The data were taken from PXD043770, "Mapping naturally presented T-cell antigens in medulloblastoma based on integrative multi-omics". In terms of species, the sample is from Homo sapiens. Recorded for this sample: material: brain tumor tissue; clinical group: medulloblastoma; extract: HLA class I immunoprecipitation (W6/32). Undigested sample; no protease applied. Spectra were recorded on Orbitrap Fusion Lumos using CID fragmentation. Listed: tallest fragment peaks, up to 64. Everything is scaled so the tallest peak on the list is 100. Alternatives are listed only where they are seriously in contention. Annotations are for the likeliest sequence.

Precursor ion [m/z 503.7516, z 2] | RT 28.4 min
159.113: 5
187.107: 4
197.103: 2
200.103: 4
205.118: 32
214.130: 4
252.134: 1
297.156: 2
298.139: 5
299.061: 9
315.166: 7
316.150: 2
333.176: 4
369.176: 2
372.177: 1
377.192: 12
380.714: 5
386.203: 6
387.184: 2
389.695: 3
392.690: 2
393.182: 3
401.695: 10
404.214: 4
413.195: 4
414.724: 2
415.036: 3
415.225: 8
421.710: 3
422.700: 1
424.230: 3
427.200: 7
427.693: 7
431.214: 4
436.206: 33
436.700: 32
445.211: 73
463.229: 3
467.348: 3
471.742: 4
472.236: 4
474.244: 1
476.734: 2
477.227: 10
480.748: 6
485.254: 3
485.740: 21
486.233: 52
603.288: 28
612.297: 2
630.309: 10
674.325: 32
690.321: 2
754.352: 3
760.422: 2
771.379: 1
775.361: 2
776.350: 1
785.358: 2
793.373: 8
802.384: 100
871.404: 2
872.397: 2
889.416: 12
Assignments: y2 205.118; y3 333.176; y4 404.214; y6 630.309; y7 793.373; b2 214.130; b3 377.192; b4 474.244; b5 603.288; b6 674.325; b7 802.384; b7 2+ 401.695; b8 889.416; b8 2+ 445.211; y2-H2O 187.107; y3-H2O 315.166; y3-NH3 316.150; y4-H2O 386.203; y4-NH3 387.184; y6-H2O 612.297; y7-H2O 775.361; y7-NH3 776.350; b2-NH3 197.103; b7-NH3 785.358; b7-H2O 2+ 392.690; b7-NH3 2+ 393.182; b8-H2O 871.404; b8-H2O 2+ 436.206; b8-NH3 2+ 436.700; internal AQ 200.103; internal PEA 298.139
First choice: GRYPEAQSV (99%)
Modified residues: none
Theoretical neutral mass: 1005.4880 Da
Error: +0.7 ppm
Intensity explained: 70%
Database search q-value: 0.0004
Protein: DnaJ homolog subfamily C member 7 (DNAJC7, Q99615)
Protein's organism: Homo sapiens
Order taken from the database: G1-R2